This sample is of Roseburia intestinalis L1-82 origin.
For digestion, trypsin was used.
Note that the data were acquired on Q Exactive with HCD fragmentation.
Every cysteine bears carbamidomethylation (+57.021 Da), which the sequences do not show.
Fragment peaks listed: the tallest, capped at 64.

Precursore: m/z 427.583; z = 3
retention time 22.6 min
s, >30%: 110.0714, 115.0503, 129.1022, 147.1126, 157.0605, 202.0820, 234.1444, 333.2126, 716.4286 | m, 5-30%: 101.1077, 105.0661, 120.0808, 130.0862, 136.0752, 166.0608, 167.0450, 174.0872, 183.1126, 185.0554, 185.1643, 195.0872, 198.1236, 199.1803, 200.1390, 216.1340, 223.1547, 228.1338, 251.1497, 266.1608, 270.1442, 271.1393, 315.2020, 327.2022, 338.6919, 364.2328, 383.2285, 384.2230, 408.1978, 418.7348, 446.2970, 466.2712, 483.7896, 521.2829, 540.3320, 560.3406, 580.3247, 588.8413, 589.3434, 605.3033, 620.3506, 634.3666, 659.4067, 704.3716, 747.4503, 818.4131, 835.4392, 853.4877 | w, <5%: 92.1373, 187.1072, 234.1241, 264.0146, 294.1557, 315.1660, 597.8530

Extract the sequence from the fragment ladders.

The precursor is at m/z 427.583, its charge is 3+, and its neutral mass is 1279.727 Da.

Reading the y ions from the C-terminus, with water plus a proton (19.018) as the start:
y1 147.1126: +128.0948 = K
y2 234.1444: +87.0318 = S
y3 333.2126: +99.0682 = V
y4 446.2970: +113.0844 = L/I
y5 560.3406: +114.0436 = N
y6 659.4067: +99.0661 = V
y7 716.4286: +57.0219 = G
y8 853.4877: +137.0591 = H
Whole peptide (MH+) minus the last y ion: 427.25 = residues not identified by this step

Beginning at a proton (1.007), read the b ions from the N-terminus:
b2 202.0820: +201.0747 = a gap that could be N + S
b3 315.1660: +113.0840 = L/I
b? 835.4392: +520.2732 = residues not identified by this step

Given the precursor mass, the b ion at 315.1660 and the y ion at 853.4877 break bonds that are 113.09 apart: L/I

Reading, N- to C-terminus: [201.0747 Da]LLHGVNLVSK (unresolved stretches are given as masses). L = Leu or Ile.

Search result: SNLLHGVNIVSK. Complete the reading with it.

Gap 201.0747 -> SN (201.075)
Its calculated mass is 1279.725 Da, and the precursor gives 1279.727.

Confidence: 99%
Assignments: immonium K (101.1077); immonium H (110.0714); y1-18 (129.1022); y1-17 (130.0862); y1 (147.1126); a2 (174.0872); b2-17 (185.0554); int(VS) (187.1072); int(HG) (195.0872); int(NL-28) (200.1390); b2 (202.0820); y2-18 (216.1340); int(LH-28) (223.1547); int(NL) (228.1338); y2 (234.1444); int(LH) (251.1497); int(GVN) (271.1393); int(HGV) (294.1557); b3 (315.1660); y3-18 (315.2020); int(VNI) (327.2022); y3 (333.2126); int(LLH) (364.2328); int(GVNI) (384.2230); int(HGVN) (408.1978); y8-17^2 (418.7348); y4 (446.2970); y9^2 (483.7896); y10^2 (540.3320); y5 (560.3406); y11-17^2 (588.8413); y11-17^2 13C (589.3434); b6-17 (605.3033); y6 (659.4067); b7-17 (704.3716); y7 (716.4286); b8-17 (818.4131); b8 (835.4392); y8 (853.4877)